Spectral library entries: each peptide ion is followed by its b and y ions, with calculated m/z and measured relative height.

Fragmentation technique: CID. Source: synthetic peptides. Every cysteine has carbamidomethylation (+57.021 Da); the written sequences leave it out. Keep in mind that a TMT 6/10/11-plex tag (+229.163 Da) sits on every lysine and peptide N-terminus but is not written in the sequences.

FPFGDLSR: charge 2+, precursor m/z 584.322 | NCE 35
peak(175.1190, 5) (y1)
peak(262.1510, 1) (y2)
peak(375.2350, 64) (y3)
peak(377.2386, 38) (b1)
peak(474.2914, 1) (b2)
peak(547.2834, 2) (y5)
peak(621.3598, 4) (b3)
peak(678.3813, 3) (b4)
peak(694.3519, 3) (y6)
peak(791.4046, 89) (y7)
peak(793.4082, 100) (b5)
peak(906.4922, 11) (b6)
peak(993.5243, 9) (b7)

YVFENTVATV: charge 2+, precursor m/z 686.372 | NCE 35
peak(219.1339, 20) (y2)
peak(290.1711, 23) (y3)
peak(389.2395, 3) (y4)
peak(492.3019, 17) (b2)
peak(604.3301, 7) (y6)
peak(639.3704, 3) (b3)
peak(768.4130, 7) (b4)
peak(882.4559, 7) (b5)
peak(983.5035, 27) (b6)
peak(1082.5720, 100) (b7)
peak(1153.6091, 63) (b8)

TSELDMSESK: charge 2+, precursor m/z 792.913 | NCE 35
peak(331.2179, 8) (b1)
peak(376.2757, 9) (y1)
peak(418.2499, 6) (b2)
peak(463.3078, 33) (y2)
peak(519.7706, 7) (y7(2+))
peak(547.2925, 30) (b3)
peak(592.3503, 9) (y3)
peak(660.3766, 14) (b4)
peak(679.3824, 23) (y4)
peak(775.4035, 100) (b5)
peak(810.4229, 77) (y5)
peak(906.4440, 11) (b6)
peak(925.4498, 22) (y6)
peak(993.4760, 6) (b7)
peak(1038.5339, 20) (y7)
peak(1122.5187, 19) (b8)
peak(1167.5764, 5) (y8)
peak(1209.5507, 5) (b9)
peak(1254.6085, 14) (y9)

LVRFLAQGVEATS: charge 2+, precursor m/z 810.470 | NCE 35
peak(343.2543, 4) (b1)
peak(442.3227, 2) (b2)
peak(465.3103, 2) (b6(2+))
peak(529.3396, 6) (b7(2+))
peak(557.8503, 16) (b8(2+))
peak(563.2672, 1) (y6)
peak(598.4238, 5) (b3)
peak(607.3846, 24) (b9(2+))
peak(639.3461, 2) (y12(2+))
peak(671.9059, 86) (b10(2+))
peak(691.3257, 4) (y7)
peak(707.4244, 100) (b11(2+))
peak(745.4922, 4) (b4)
peak(757.9482, 71) (b12(2+))
peak(762.3629, 3) (y8)
peak(858.5763, 9) (b5)
peak(929.6134, 11) (b6)
peak(1057.6720, 11) (b7)
peak(1114.6935, 6) (b8)
peak(1178.6165, 3) (y11)
peak(1213.7618, 13) (b9)
peak(1277.6848, 5) (y12)
peak(1342.8044, 6) (b10)
peak(1413.8416, 4) (b11)

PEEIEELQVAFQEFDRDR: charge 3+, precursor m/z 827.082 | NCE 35
peak(290.1459, 1) (y2)
peak(327.2230, 3) (b1)
peak(354.6748, 4) (y5(2+))
peak(446.2470, 4) (y3)
peak(456.2656, 10) (b2)
peak(556.7596, 4) (y8(2+))
peak(561.2739, 1) (y4)
peak(585.3082, 14) (b3)
peak(592.2782, 3) (y9(2+))
peak(641.8124, 5) (y10(2+))
peak(698.3922, 14) (b4)
peak(705.8417, 3) (y11(2+))
peak(708.3423, 3) (y5)
peak(762.3837, 20) (y12(2+))
peak(837.3849, 2) (y6)
peak(891.4263, 3) (y14(2+))
peak(947.9683, 7) (y15(2+))
peak(956.4774, 29) (b6)
peak(965.4435, 2) (y7)
peak(1012.4896, 12) (y16(2+))
peak(1069.5615, 11) (b7)
peak(1077.0109, 5) (y17(2+))
peak(1095.5494, 13) (b16(2+))
peak(1112.5120, 1) (y8)
peak(1153.0629, 100) (b17(2+))
peak(1197.6200, 14) (b8)
peak(1296.6885, 7) (b9)
peak(1367.7256, 4) (b10)
peak(1514.7939, 1) (b11)